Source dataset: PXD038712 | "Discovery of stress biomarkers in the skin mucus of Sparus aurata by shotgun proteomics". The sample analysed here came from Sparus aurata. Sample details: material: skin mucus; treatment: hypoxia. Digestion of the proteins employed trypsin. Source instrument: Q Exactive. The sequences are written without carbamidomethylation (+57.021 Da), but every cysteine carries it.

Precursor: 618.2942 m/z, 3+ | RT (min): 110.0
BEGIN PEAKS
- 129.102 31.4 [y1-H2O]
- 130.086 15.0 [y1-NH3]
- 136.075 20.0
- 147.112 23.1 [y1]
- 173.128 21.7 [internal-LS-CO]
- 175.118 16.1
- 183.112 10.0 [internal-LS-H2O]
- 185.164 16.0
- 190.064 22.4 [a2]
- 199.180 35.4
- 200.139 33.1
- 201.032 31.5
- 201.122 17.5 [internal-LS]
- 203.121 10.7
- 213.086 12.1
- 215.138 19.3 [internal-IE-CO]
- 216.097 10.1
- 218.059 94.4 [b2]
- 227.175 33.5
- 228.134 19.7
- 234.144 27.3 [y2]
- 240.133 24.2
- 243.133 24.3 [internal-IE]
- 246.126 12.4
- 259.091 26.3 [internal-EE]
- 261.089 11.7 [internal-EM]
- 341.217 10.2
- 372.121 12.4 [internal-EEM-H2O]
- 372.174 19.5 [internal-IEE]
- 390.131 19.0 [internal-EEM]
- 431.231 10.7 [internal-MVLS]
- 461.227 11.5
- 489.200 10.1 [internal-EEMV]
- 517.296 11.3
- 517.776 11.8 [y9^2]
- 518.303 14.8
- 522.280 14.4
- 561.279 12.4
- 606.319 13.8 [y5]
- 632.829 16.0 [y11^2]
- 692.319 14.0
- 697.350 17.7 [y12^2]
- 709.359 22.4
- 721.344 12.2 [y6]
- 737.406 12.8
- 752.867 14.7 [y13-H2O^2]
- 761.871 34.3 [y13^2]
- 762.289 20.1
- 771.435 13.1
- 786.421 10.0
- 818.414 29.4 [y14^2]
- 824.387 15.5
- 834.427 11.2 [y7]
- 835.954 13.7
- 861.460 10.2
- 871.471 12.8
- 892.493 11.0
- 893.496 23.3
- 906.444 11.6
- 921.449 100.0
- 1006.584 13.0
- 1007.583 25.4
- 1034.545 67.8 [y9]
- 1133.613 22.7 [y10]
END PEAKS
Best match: GCIEEMVLSIDRSESK (fairly high, 90%)
Theoretical neutral mass: 1851.8706 Da
Precursor mass error: -5.3 ppm
Explained intensity: 50%
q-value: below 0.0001
From protein: PDZ and LIM domain 1 (elfin) (PDLIM1, A0A671XU00)
Observed mass: 1851.861 Da
Residues the ladder does not order: G1-C2, L8-S9, R12-E14